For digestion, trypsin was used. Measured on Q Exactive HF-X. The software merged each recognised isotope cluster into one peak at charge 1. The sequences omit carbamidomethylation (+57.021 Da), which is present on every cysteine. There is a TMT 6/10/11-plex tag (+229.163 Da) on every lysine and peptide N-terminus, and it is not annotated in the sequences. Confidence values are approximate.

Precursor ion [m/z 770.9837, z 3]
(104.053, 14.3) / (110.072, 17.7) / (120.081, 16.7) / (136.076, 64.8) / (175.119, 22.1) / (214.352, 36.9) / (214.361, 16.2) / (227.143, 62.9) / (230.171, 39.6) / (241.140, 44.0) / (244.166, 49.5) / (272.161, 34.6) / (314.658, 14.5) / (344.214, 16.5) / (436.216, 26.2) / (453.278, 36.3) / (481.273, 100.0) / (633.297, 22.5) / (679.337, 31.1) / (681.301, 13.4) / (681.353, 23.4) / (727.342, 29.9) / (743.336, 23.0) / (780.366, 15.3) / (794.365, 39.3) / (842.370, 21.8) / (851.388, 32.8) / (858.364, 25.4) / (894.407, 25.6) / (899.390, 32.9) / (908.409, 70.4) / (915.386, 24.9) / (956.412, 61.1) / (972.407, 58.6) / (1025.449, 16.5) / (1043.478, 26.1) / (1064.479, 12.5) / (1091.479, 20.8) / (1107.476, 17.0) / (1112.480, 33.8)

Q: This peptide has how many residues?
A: 19 amino acid residues.

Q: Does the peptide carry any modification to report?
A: Yes, specifically oxidation on M4 and oxidation on M11.

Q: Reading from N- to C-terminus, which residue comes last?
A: R, arginine.

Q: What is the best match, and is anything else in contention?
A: GGHM[Oxidation]DDGGYSM[Oxidation]NFNMSSSR - 95%

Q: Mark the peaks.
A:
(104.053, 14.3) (immonium M) / (110.072, 17.7) (immonium H) / (120.081, 16.7) (immonium F) / (136.076, 64.8) (immonium Y) / (175.119, 22.1) (y1) / (214.352, 36.9) (unknown) / (214.361, 16.2) (unknown) / (227.143, 62.9) (unknown) / (230.171, 39.6) (intact tag) / (241.140, 44.0) (b3^2) / (244.166, 49.5) (unknown) / (272.161, 34.6) (unknown) / (314.658, 14.5) (b4^2) / (344.214, 16.5) (b2) / (436.216, 26.2) (y4) / (453.278, 36.3) (a3) / (481.273, 100.0) (b3) / (633.297, 22.5) (unknown) / (679.337, 31.1) (b5-64) / (681.301, 13.4) (y6) / (681.353, 23.4) (unknown) / (727.342, 29.9) (unknown) / (743.336, 23.0) (b5) / (780.366, 15.3) (unknown) / (794.365, 39.3) (b6-64) / (842.370, 21.8) (unknown) / (851.388, 32.8) (b7-64) / (858.364, 25.4) (b6) / (894.407, 25.6) (unknown) / (899.390, 32.9) (unknown) / (908.409, 70.4) (b8-64) / (915.386, 24.9) (b7) / (956.412, 61.1) (unknown) / (972.407, 58.6) (b8) / (1025.449, 16.5) (y9-64) / (1043.478, 26.1) (unknown) / (1064.479, 12.5) (unknown) / (1091.479, 20.8) (unknown) / (1107.476, 17.0) (unknown) / (1112.480, 33.8) (y10-64)